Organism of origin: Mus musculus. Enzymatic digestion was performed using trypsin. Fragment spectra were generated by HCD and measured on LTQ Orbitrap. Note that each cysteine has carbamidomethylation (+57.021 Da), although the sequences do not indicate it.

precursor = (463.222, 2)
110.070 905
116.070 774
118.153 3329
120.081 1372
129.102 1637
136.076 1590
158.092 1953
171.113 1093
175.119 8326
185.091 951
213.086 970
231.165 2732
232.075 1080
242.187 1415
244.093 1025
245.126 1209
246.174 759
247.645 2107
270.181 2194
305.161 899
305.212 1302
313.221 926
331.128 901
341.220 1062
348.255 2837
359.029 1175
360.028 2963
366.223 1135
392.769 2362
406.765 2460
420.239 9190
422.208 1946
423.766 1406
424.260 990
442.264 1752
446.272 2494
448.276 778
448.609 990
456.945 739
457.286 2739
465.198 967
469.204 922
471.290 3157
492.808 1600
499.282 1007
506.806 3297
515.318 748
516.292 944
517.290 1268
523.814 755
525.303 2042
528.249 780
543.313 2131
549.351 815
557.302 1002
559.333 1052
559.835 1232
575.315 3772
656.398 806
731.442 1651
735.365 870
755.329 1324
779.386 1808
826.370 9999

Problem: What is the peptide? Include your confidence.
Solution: (+28.03)-AACLCFR
Confidence: probable, 90%

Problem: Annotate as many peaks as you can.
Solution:
m/z 826.370: y6+
m/z 175.119: y1+
m/z 158.092: y1-NH3+
m/z 120.081: immonium F
m/z 755.329: y5+
m/z 171.113: b2+
m/z 465.198: y3-NH3+
m/z 305.161: y2-NH3+

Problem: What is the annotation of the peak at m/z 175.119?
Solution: Assignment for m/z 175.119: y1+, i.e. the last residue (R), charge 1+.